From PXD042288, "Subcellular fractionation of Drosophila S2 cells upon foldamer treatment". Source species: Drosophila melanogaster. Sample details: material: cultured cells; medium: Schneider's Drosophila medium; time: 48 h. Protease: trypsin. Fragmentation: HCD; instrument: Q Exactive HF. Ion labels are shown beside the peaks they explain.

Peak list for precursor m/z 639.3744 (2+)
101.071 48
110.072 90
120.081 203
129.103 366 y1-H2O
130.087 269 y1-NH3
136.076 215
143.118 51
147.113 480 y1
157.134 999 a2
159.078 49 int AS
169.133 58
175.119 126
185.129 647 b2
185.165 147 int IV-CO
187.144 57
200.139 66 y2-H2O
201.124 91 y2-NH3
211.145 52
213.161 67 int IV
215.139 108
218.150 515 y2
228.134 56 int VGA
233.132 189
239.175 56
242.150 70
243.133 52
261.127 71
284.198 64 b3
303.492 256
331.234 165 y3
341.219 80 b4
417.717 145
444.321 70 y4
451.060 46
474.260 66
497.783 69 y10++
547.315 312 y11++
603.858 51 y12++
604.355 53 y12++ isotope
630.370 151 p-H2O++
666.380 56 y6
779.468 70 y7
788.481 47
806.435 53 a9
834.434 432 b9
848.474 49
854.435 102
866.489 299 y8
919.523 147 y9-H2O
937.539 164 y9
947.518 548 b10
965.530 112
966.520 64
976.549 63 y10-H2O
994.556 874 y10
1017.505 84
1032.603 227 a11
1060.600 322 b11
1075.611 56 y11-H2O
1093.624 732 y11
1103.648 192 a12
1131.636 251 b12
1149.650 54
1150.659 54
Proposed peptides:
  AIVGASLAEILAK + a sodium ion in place of a proton (+21.982 Da) (site open), fairly high
Protein: Large ribosomal subunit protein eL24 (RpL24, Q9VJY6); Protein's organism: Drosophila melanogaster